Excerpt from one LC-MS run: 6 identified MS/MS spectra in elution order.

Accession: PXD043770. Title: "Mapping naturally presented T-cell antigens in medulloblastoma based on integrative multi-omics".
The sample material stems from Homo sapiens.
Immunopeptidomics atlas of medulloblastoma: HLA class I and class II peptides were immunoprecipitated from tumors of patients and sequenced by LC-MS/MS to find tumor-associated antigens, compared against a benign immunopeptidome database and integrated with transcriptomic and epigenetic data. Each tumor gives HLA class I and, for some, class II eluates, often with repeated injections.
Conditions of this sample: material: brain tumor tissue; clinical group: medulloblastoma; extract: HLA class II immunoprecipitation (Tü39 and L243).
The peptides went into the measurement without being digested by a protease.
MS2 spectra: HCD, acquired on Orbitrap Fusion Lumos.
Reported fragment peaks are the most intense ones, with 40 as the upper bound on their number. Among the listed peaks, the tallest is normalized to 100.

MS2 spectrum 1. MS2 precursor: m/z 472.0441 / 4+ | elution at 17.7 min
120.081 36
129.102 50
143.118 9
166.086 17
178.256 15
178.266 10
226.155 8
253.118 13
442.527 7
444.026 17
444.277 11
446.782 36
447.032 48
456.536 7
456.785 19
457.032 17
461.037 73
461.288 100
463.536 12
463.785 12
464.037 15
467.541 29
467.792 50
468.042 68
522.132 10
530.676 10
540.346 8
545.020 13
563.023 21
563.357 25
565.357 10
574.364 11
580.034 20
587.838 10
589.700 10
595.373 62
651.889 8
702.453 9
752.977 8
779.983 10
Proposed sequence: TPKKKKKRFSFKKSF
How sure: 0.99
Modified residues: none; Molecular formula: C90H149N25O19; Calculated mass: 1884.1462 Da; Explained intensity: 49%; Precursor neutral mass: 1884.147 Da
Peak identities: 120.08: imm(F) | 166.09: y1 | 253.12: y2 | 446.78: y14++++ | 447.03: y14++++ 13C | 467.54: p-H2O++++ | 467.79: p-NH3++++ | 468.04: p-NH3++++ 13C | 545.02: b13+++ | 563.02: y13+++ | 563.36: y13+++ 13C | 587.84: y9++ | 595.37: y14+++ | 651.89: y10++ | 752.98: b12++ | 779.98: y12++

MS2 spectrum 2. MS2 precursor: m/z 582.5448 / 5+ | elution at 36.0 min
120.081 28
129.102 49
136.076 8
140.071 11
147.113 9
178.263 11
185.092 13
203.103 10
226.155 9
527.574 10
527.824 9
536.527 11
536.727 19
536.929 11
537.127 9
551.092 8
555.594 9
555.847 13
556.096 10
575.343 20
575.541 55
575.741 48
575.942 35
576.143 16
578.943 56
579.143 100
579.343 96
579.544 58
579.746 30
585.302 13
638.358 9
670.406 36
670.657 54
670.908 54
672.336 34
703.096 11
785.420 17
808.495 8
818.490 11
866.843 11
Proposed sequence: ETPKKKKKRFSFKKSFKLSGFSFK
How sure: 0.90
Modified residues: none; Molecular formula: C139H222N36O32; Calculated mass: 2907.6851 Da; Explained intensity: 61%; Precursor neutral mass: 2907.688 Da
Peak identities: 120.08: imm(F) | 129.10: y1-H2O | 147.11: y1 | 203.10: a2 | 536.53: y22^5 | 536.73: y22^5 13C | 536.93: y22^5 13C2 | 537.13: y22^5 13C3 | 578.94: p-H2O^5 | 579.14: p-NH3^5 | 579.34: p-NH3^5 13C | 579.54: p-NH3^5 13C2 | 579.75: p-NH3^5 13C3 | 585.30: y5 | 638.36: y11++ | 670.91: b11-H2O++ | 672.34: y6 | 785.42: y7 | 808.50: b13-H2O++ | 818.49: y20+++

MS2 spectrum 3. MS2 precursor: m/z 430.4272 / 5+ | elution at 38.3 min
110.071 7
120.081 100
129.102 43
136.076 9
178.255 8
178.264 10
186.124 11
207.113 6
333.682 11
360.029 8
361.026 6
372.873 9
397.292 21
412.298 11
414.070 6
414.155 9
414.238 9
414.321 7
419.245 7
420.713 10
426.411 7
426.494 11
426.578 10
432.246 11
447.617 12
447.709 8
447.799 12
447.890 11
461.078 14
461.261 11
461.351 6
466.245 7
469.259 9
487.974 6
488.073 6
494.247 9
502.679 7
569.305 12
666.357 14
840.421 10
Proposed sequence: GKDKSKEFQLFSSPHGKDL
How sure: 0.90
Modified residues: none; Molecular formula: C96H150N26O30; Calculated mass: 2147.1011 Da; Explained intensity: 41%; Precursor neutral mass: 2147.100 Da
Peak identities: 110.07: imm(H) | 120.08: imm(F) | 186.12: b2 | 333.68: y6++ | 414.24: y4-H2O | 420.71: y8++ | 432.25: y4 | 494.25: y9++ | 569.31: y5 | 666.36: y6 | 840.42: y8

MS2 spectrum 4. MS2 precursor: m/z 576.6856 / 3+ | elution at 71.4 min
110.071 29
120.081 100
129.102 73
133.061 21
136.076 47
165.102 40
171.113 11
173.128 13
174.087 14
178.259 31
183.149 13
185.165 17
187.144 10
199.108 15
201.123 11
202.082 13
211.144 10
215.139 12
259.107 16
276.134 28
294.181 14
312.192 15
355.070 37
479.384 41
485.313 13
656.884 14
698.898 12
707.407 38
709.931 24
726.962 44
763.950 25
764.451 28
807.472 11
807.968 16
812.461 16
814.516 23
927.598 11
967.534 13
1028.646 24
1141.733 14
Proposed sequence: FQPTLLTLPRIKVTT
How sure: 0.90
Modified residues: none; Molecular formula: C81H138N20O21; Calculated mass: 1727.0345 Da; Explained intensity: 30%; Precursor neutral mass: 1727.035 Da
Peak identities: 120.08: imm(F) | 259.11: b2-NH3 | 276.13: b2 | 294.18: internal PTL-H2O | 312.19: internal PTL | 726.96: y13++ | 814.52: y7 | 927.60: y8 | 1028.65: y9 | 1141.73: y10

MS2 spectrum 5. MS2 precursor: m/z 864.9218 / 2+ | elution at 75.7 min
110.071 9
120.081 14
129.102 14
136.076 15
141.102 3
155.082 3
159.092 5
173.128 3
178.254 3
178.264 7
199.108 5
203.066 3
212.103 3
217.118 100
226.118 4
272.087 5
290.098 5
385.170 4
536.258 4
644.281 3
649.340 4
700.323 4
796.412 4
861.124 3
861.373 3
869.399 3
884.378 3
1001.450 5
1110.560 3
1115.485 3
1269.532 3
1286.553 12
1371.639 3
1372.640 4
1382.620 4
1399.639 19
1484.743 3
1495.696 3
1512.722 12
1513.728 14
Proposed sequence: SDSIQWFHNGNLIPT
How sure: 0.99
Modified residues: none; Molecular formula: C78H113N21O24; Calculated mass: 1727.8267 Da; Explained intensity: 73%; Precursor neutral mass: 1727.829 Da
Peak identities: 110.07: imm(H) | 120.08: imm(F) | 159.09: imm(W) | 199.11: y2-H2O | 203.07: b2 | 217.12: y2 | 272.09: b3-H2O | 290.10: b3 | 385.17: b4-H2O | 700.32: b12++ | 1001.45: b8 | 1115.49: b9 | 1269.53: b11-NH3 | 1286.55: b11 | 1371.64: a12 | 1372.64: a12 13C | 1382.62: b12-NH3 | 1399.64: b12 | 1495.70: b13-NH3 | 1512.72: b13 | 1513.73: b13 13C

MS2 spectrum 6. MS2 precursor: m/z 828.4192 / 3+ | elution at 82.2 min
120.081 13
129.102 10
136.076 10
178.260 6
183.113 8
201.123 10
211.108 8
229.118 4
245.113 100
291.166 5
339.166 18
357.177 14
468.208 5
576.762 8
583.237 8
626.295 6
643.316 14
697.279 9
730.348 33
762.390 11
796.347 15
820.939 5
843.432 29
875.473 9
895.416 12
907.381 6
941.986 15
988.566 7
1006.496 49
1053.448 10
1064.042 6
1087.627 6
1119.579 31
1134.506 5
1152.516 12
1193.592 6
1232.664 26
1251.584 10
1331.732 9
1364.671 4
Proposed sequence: EVQPSGPEDNVVIIYLSRAGNPE
How sure: 0.99
Modified residues: none; Molecular formula: C108H171N29O38; Calculated mass: 2482.2340 Da; Explained intensity: 74%; Precursor neutral mass: 2482.236 Da
Peak identities: 136.08: imm(Y) | 201.12: a2 | 211.11: b2-H2O | 229.12: b2 | 245.11: y2 | 339.17: b3-H2O | 357.18: b3 | 468.21: internal PSGPE | 583.24: internal PSGPED | 626.30: y6-NH3 | 643.32: y6 | 730.35: y7 | 843.43: y8 | 1006.50: y9 | 1053.45: b10 | 1064.04: y20++ | 1119.58: y10 | 1134.51: b11-H2O | 1152.52: b11 | 1232.66: y11 | 1251.58: b12 | 1331.73: y12 | 1364.67: b13